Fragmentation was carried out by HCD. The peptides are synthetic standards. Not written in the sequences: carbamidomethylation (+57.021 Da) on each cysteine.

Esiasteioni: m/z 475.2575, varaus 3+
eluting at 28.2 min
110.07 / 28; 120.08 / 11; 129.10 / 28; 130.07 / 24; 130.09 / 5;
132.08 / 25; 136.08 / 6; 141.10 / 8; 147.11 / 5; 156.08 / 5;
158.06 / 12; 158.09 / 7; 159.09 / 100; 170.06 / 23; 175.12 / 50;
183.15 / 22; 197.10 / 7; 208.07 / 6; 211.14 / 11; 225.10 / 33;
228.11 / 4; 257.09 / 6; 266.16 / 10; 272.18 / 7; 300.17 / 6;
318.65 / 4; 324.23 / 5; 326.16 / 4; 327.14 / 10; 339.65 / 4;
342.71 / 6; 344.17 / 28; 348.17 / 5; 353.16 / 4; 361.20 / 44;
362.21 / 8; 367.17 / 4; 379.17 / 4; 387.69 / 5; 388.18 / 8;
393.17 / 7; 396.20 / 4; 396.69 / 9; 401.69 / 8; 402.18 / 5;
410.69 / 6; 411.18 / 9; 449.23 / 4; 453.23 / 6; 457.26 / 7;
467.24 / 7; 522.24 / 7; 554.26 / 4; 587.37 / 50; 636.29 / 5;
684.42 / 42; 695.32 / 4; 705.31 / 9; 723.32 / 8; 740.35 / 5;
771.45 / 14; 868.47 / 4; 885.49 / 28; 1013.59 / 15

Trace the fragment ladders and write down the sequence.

The precursor at m/z 475.2575, charge 3+, has a neutral mass of 1422.751 Da.

The y-ion series, read from the C-terminus, with a start of 19.018 (water plus a proton):
y1 175.12: +156.10 = R
y2 361.20: +186.08 = W
y4 587.37: +226.17 = possibly L/I + L/I
y5 684.42: +97.05 = P
y6 771.45: +87.03 = S
y7 885.49: +114.04 = N
y8 1013.59: +128.10 = K
MH+ - last y ion: 410.17 = residues left unassigned

b series, N-terminal residue first, counted from a proton (1.007):
b? 411.18: +410.17 = residues left unassigned
b? 740.35: +329.17 = residues left unassigned

Partial sequence: [410.17 Da]KNSP[226.17 Da]WR.

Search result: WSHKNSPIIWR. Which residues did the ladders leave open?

The gap of 410.17 is WSH, calculated 410.170.
The gap of 226.17 is II, calculated 226.168.
Calculated mass 1422.752 Da; observed 1422.751 Da.

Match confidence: very strong, 99%
Peak annotations: y1 at 175.12 | y2 at 361.20 | y4 at 587.37 | y5 at 684.42 | y5++ at 342.71 | y6 at 771.45 | y7 at 885.49 | y8 at 1013.59 | b3 at 411.18 | b6 at 740.35 | y1-NH3 at 158.09 | y2-NH3 at 344.17 | y3-NH3 at 457.26 | y7-NH3 at 868.47 | b3-H2O at 393.17 | b4-NH3 at 522.24 | b5-NH3 at 636.29 | b5-NH3++ at 318.65 | b6-NH3 at 723.32 | b7-NH3++ at 410.69 | b8-NH3++ at 467.24 | internal-PI-CO at 183.15 | internal-SH-CO at 197.10 | internal-PI at 211.14 | internal-SH at 225.10 | internal-HK at 266.16 | internal-IW-CO at 272.18 | internal-IW at 300.17 | internal-PII at 324.23 | H immonium at 110.07 | W immonium at 159.09